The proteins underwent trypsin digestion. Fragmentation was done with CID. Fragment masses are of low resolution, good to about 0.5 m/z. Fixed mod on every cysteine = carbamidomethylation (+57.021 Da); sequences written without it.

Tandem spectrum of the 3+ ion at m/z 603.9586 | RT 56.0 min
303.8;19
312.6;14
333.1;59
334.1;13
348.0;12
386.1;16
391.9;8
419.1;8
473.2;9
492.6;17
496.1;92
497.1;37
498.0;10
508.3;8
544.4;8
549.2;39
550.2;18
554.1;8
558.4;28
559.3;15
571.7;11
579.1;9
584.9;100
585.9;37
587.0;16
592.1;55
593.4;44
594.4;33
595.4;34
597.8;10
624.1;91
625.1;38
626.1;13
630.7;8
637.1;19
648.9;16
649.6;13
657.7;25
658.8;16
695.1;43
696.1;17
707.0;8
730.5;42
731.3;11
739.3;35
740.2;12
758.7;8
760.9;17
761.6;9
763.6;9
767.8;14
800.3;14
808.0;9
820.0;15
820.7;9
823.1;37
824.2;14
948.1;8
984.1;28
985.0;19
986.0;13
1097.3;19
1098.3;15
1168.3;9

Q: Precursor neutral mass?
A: A neutral mass of 1808.854 Da follows from (m/z − 1.00728) × 3.

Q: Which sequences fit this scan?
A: ECFLHVTDLAQYGTR
Certainty: confident

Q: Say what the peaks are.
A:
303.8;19 none
312.6;14 y5²⁺
333.1;59 y3
334.1;13 none
348.0;12 none
386.1;16 none
391.9;8 none
419.1;8 b3-H2O
473.2;9 none
492.6;17 b8-H2O²⁺
496.1;92 y4
497.1;37 y4 iso1
498.0;10 none
508.3;8 none
544.4;8 none
549.2;39 b9-H2O²⁺
550.2;18 none
554.1;8 none
558.4;28 b9²⁺
559.3;15 none
571.7;11 none
579.1;9 none
584.9;100 b10-H2O²⁺
585.9;37 none
587.0;16 none
592.1;55 none
593.4;44 b10²⁺
594.4;33 none
595.4;34 none
597.8;10 p-H2O³⁺
624.1;91 y5
625.1;38 y5 iso1
626.1;13 none
630.7;8 y11²⁺
637.1;19 none
648.9;16 b11-H2O²⁺
649.6;13 none
657.7;25 b11²⁺
658.8;16 none
695.1;43 y6
696.1;17 y6 iso1
707.0;8 none
730.5;42 none
731.3;11 none
739.3;35 b12²⁺
740.2;12 none
758.7;8 b13-H2O²⁺
760.9;17 y13²⁺
761.6;9 none
763.6;9 none
767.8;14 b13²⁺
800.3;14 none
808.0;9 none
820.0;15 none
820.7;9 none
823.1;37 none
824.2;14 none
948.1;8 none
984.1;28 none
985.0;19 none
986.0;13 none
1097.3;19 none
1098.3;15 none
1168.3;9 none

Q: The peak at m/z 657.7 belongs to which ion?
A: The peak at m/z 657.7 is the ion b11²⁺, which here means the first 11 residues (ECFLHVTDLAQ), charge 2+.

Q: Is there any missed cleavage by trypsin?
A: No missed cleavages.

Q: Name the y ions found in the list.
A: y3, y4, y5, y6, y11 and y13.

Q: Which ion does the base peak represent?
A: The peak at m/z 584.9 is the ion b10-H2O²⁺, which here means the first 10 residues (ECFLHVTDLA), charge 2+ after loss of water.